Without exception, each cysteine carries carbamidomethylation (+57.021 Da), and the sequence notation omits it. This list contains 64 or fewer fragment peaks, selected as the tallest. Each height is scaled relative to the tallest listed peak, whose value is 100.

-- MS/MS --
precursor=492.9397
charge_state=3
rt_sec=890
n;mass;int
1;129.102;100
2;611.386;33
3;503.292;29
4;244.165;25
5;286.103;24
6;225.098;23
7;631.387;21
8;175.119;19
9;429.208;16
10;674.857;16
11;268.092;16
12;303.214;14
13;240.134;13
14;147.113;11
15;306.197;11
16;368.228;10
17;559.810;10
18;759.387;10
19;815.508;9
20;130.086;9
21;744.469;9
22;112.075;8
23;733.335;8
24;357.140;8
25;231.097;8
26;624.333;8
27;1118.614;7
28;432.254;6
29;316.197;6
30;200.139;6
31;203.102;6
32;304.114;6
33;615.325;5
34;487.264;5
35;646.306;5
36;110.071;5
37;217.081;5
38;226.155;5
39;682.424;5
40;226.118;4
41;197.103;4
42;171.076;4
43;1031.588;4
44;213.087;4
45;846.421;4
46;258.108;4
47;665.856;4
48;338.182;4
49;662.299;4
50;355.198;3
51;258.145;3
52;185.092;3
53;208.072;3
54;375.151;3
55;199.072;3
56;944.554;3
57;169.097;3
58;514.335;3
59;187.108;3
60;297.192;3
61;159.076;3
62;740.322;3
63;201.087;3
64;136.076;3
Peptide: KTESSEALKAEKR
Assignment confidence: very high
Modifications: none
Chemical formula: C61H109N19O23
Monoisotopic mass: 1475.7944 Da
Precursor error: +2.0 ppm
Backbone bonds with an ion: 12 of 12
Species: Homo sapiens
Observed mass: 1475.797 Da
Order not fixed by the main ion series: none
Interpreted peaks: [(503.292, "y4"), (286.103, "ESS-H2O internal"), (631.387, "y5"), (175.119, "y1"), (674.857, "y12++"), (303.214, "y2"), (559.810, "y10++"), (815.508, "y7"), (744.469, "y6"), (733.335, "b7"), (624.333, "y11++"), (1118.614, "y10"), (432.254, "y3"), (316.197, "y5++"), (304.114, "ESS internal"), (615.325, "y11-H2O++"), (487.264, "precursor-NH3+++"), (1031.588, "y9"), (846.421, "b8"), (665.856, "y12-H2O++"), (662.299, "b6"), (375.151, "SSEA internal"), (944.554, "y8")]

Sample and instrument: The sample was taken from Homo sapiens. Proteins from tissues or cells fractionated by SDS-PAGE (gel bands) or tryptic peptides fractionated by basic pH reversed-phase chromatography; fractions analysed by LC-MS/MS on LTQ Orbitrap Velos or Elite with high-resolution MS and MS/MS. Experimental condition: clinical group: histologically normal; time: adult; material: frontal cortex; extract: basic reversed-phase peptide fractionation; method: basic reversed-phase fractionation, LTQ Orbitrap Elite; fraction: 02. Fragmentation used: HCD.